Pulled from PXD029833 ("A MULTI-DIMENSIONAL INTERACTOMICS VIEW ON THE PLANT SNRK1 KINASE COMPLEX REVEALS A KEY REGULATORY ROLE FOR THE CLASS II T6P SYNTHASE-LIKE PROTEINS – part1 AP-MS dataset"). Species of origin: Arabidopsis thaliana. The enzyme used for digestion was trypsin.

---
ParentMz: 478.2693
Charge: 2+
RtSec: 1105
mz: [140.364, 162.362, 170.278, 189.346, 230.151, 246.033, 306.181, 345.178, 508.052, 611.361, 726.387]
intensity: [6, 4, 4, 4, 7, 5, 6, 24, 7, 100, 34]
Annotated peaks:
  611.361 y5
  306.181 y5^2
  726.387 y6 +D
  230.151 b2 +TK
  345.178 b3 +D
Putative peptide: TKDPNRPK
Est. probability: 0.85
Theoretical neutral mass: 954.5247 Da | Bonds covered: 2 of 7 | Precursor neutral mass: 954.524 Da | Stretches of unproven order: T1-K2, P4-K8